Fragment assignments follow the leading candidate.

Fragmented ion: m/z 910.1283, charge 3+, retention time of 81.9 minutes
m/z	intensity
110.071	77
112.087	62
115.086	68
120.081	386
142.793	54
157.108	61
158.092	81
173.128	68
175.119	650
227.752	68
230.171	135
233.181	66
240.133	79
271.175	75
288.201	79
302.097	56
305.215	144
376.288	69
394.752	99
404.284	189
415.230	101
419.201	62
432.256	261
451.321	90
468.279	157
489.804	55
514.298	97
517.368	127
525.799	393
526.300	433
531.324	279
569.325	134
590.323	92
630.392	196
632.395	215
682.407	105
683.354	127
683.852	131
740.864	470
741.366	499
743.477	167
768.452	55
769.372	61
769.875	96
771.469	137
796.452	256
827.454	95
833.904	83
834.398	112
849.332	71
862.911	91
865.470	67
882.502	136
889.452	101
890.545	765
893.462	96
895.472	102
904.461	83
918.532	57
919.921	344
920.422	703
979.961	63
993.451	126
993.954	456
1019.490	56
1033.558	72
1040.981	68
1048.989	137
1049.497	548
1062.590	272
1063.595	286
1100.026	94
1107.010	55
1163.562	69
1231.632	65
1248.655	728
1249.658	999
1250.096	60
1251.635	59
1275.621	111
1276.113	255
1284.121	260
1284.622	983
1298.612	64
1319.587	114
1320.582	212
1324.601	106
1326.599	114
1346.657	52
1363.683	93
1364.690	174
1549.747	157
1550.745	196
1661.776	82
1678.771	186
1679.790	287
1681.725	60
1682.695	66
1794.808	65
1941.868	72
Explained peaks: 112.087 = immonium R-NH3, 120.081 = immonium F, 157.108 = y1-H2O, 158.092 = y1-NH3, 175.119 = y1, 271.175 = y2-NH3, 288.201 = y2, 302.097 = internal DEG, 305.215 = tag ion, 376.288 = a1, 394.752 = b4^2, 404.284 = b1, 415.230 = y4-NH3, 419.201 = internal DRF, 432.256 = y4, 468.279 = b5^2, 514.298 = y5-NH3, 517.368 = b2, 525.799 = b6^2, 526.300 = b6^2 iso1, 531.324 = y5, 590.323 = b7^2, 630.392 = y6, 632.395 = b3, 683.354 = b9^2, 683.852 = b9^2 iso1, 740.864 = b10^2, 741.366 = b10^2 iso1, 743.477 = y7, 769.372 = b11^2, 769.875 = b11^2 iso1, 771.469 = b4-NH3, 833.904 = b12^2, 834.398 = b12^2 iso1, 890.545 = y8, 904.461 = p-NH3^3, 918.532 = b5-NH3, 919.921 = b14^2, 920.422 = b14^2 iso1, 993.451 = b15^2, 1033.558 = b6-NH3, 1040.981 = b16-H2O^2, 1048.989 = y19^2, 1062.590 = y10, 1063.595 = y10 iso1, 1231.632 = y12-NH3, 1248.655 = y12, 1249.658 = y12 iso1, 1346.657 = y13-NH3, 1363.683 = y13, 1364.690 = p^2, 1549.747 = y15, 1550.745 = y15 iso1, 1661.776 = y16-NH3, 1678.771 = y16
Proposed peptides: {"[TMTpro]-VIDRFDEGEDGEGDFLVVGSIR": "confident, 99%"}
Formula: C113[13C]7H187N29[15N]2O41
Precursor error: -1.7 ppm
Intensity explained: 65%
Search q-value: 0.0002
Protein's organism: Homo sapiens
Residues the ladder does not order: G8-E9, G13-D14, G19-S20

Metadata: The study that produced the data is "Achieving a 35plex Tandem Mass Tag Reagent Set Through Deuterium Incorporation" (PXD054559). Sample: Homo sapiens. Experimental condition: material: cells. The digesting enzyme was trypsin. Tandem mass spectra were obtained by HCD.